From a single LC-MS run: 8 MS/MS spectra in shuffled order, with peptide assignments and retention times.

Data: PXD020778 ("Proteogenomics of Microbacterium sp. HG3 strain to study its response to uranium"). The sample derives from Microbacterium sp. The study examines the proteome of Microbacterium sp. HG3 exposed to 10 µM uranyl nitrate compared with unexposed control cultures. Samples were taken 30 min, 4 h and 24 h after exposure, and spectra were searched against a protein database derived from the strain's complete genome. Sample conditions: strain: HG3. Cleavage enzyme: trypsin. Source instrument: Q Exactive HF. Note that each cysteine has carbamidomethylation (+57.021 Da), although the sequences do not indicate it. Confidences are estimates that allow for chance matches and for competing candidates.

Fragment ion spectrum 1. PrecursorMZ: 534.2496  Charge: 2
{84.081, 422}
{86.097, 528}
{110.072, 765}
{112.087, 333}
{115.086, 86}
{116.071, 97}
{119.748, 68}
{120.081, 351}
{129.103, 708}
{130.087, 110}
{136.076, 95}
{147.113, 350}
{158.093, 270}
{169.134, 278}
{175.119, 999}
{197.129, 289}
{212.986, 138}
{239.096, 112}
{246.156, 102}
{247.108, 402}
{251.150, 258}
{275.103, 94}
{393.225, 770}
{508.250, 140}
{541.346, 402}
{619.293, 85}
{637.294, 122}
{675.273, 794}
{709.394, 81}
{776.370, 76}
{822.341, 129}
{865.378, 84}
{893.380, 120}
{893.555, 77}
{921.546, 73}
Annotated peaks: immonium R-NH3 (112.087) | immonium F (120.081) | immonium Y (136.076) | y1-NH3 (158.093) | y1 (175.119) | y2 (246.156) | a2 (247.108) | b2 (275.103) | y3 (393.225) | y4 (508.250) | y5 (637.294) | b5 (675.273) | y6-NH3 (776.370) | b6 (822.341) | b7 (893.380)
Rank 1: [Gln->pyro-Glu]-QYREDFAR (confidence 99%)
RT (min): 29.3

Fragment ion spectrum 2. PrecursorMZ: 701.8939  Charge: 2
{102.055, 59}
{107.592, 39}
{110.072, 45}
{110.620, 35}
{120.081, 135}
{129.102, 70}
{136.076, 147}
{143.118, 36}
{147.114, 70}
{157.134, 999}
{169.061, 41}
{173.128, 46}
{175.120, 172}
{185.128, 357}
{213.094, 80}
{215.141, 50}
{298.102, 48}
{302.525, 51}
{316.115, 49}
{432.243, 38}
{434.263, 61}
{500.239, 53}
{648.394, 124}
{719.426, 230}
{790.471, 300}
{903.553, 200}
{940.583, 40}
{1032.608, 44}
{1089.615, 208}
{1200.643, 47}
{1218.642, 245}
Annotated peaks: immonium E (102.055) | y1-H2O (129.102) | y1 (147.114) | a2 (157.134) | b2 (185.128) | int TI (215.141) | int EGE-H2O (298.102) | int EGE (316.115) | y4 (434.263) | b5 (500.239) | y6 (648.394) | y7 (719.426) | y8 (790.471) | y9 (903.553) | y10 (1032.608) | y11 (1089.615) | y12-H2O (1200.643) | y12 (1218.642)
Rank 1: AIEGELAATISSIK (confidence 99%)
RT (min): 79.5

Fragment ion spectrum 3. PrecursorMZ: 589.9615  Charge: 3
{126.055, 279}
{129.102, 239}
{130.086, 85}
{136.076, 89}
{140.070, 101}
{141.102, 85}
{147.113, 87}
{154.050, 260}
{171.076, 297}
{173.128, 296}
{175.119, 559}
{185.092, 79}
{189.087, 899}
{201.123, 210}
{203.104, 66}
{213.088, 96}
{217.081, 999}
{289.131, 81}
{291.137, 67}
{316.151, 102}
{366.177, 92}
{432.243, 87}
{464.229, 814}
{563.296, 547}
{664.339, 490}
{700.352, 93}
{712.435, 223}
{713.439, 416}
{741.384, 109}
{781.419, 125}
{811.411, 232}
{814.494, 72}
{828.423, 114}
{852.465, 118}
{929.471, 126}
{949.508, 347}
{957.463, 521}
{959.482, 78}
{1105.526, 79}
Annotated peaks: int TV-CO (173.128) | y1 (175.119) | a2 (189.087) | int TV (201.123) | b2 (217.081) | y2-NH3 (289.131) | b3 (316.151) | y4 (464.229) | y5 (563.296) | y6 (664.339) | b6 (700.352) | y7 (811.411) | b7 (828.423) | a8 (929.471) | b8 (957.463)
Rank 1: SEVLRDQEFTVGTMR (confidence 99%)
RT (min): 46.1

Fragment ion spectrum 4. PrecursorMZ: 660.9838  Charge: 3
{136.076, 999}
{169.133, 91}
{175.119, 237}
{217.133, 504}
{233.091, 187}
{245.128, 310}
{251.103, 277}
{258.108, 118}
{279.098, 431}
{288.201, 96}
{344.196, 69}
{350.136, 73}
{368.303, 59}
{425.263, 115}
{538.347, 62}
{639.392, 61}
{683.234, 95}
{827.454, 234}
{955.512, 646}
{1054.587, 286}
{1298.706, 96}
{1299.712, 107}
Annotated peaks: immonium Y (136.076) | y1 (175.119) | int PF-CO (217.133) | int PF (245.128) | a2 (251.103) | int AEG (258.108) | b2 (279.098) | y2 (288.201) | int PFV (344.196) | b3 (350.136) | y3 (425.263) | y4 (538.347) | y5 (639.392) | b6 (683.234) | y7 (827.454) | y9 (955.512) | y10 (1054.587) | y12 (1298.706) | y12 M+1 (1299.712)
Rank 1: YDAEGM[Oxidation]PFVGAGMTLHLR (confidence 99%)
RT (min): 69.1

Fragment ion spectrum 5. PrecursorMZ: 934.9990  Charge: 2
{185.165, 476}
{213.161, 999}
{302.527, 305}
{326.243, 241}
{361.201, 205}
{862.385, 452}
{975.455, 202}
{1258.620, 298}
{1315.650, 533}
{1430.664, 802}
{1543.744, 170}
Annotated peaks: a2 (185.165) | b2 (213.161) | b3 (326.243) | y2 (361.201) | y6 (862.385) | y7 (975.455) | y10 (1258.620) | y11 (1315.650) | y12 (1430.664) | y13 (1543.744)
Rank 1: VLLIDGPSVLGWEEWR (confidence 99%)
RT (min): 113.7

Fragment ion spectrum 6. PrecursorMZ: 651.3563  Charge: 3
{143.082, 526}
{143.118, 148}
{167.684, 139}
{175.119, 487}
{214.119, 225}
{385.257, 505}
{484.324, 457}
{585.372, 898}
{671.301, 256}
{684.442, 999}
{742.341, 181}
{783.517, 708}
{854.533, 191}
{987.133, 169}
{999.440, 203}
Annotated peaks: b2 (143.082) | y1 (175.119) | b3 (214.119) | y3 (385.257) | y4 (484.324) | y5 (585.372) | b8 (671.301) | y6 (684.442) | b9 (742.341) | y7 (783.517) | b12 (999.440)
Rank 1: AAAAEDAAAAADVAVVTVPLR (confidence 99%)
RT (min): 80.4

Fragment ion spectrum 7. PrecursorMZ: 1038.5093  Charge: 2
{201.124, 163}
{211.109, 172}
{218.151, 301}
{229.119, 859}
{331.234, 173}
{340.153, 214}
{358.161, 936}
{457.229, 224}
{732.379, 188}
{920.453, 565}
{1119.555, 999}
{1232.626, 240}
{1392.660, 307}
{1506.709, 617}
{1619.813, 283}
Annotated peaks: a2 (201.124) | b2-H2O (211.109) | y2 (218.151) | b2 (229.119) | y3 (331.234) | b3-H2O (340.153) | b3 (358.161) | b4 (457.229) | y9 (920.453) | y11 (1119.555) | y12 (1232.626) | y13 (1392.660) | y14 (1506.709) | y15 (1619.813)
Rank 1: EVEVLNCLAQGMSNAEIAK (confidence 99%)
RT (min): 88.8

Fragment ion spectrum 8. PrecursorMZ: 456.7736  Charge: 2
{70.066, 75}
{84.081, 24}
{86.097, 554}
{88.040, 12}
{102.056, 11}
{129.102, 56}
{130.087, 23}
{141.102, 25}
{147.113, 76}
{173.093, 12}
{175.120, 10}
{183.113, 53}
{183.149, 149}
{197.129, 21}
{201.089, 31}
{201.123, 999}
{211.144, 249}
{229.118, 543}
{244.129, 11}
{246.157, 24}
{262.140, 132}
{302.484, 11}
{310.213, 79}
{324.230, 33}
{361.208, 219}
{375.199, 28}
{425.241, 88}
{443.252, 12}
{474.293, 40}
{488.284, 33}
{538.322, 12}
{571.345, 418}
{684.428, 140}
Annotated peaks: immonium P (70.066) | immonium K-NH3 (84.081) | immonium L/I (86.097) | a1 (88.040) | y1-H2O (129.102) | y1-NH3 (130.087) | y1 (147.113) | int LP-CO (183.149) | a2 (201.123) | int LP (211.144) | b2 (229.118) | y2-H2O (244.129) | y2 (262.140) | int PIV (310.213) | int LLP (324.230) | y3 (361.208) | int PIVD (425.241) | y4 (474.293) | y5 (571.345) | y6 (684.428)
Rank 1: DLLPIVDK (confidence 99%)
RT (min): 68.0